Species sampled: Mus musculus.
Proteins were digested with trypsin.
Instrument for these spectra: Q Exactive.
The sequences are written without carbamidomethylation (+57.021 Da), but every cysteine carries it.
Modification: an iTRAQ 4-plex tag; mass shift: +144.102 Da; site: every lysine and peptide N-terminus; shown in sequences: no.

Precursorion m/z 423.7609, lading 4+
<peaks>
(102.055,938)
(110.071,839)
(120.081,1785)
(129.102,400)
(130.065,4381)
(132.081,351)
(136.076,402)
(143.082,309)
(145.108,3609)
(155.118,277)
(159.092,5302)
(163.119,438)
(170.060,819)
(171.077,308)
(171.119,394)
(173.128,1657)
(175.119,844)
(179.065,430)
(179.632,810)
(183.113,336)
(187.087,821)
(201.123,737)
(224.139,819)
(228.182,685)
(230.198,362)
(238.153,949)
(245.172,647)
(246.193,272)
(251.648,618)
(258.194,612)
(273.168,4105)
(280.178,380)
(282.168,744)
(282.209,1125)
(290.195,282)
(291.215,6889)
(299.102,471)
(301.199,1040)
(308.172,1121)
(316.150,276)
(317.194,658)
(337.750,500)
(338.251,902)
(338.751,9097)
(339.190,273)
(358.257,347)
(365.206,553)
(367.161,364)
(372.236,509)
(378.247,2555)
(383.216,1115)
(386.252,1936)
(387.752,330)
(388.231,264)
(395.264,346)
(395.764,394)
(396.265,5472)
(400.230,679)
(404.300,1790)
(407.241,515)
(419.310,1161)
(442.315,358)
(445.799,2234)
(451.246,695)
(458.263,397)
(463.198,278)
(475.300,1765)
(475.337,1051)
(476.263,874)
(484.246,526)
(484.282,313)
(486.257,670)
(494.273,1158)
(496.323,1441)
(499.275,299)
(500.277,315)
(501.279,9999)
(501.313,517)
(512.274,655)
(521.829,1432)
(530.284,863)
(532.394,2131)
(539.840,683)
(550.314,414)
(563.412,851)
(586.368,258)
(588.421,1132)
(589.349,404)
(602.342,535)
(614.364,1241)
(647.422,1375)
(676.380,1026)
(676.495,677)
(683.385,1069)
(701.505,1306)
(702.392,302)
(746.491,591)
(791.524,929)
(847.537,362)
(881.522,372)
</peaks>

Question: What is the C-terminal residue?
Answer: Lysine, symbol K.

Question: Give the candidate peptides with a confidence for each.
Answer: QIDLSTVDLKK
Est. probability: 99%

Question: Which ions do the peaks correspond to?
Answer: 291.22 (y_1 +K); 563.41 (y_2 +K); 282.21 (y_2(2+)); 676.50 (y_3 +L); 338.75 (y_3(2+)); 791.52 (y_4 +D); 396.27 (y_4(2+)); 445.80 (y_5(2+) +V); 496.32 (y_6(2+) +T); 539.84 (y_7(2+) +S); 273.17 (b_1 +Q); 386.25 (b_2 +I); 501.28 (b_3 +D); 614.36 (b_4 +L); 387.75 (y_4-NH3(2+)); 683.39 (b_5-H2O); 245.17 (a_1); 358.26 (a_2); 586.37 (a_4); 173.13 (internal LS-CO); 183.11 (internal LS-H2O); 201.12 (internal LS); 316.15 (internal DLS); 501.31 (internal DLK); 145.11 (cleaved tag)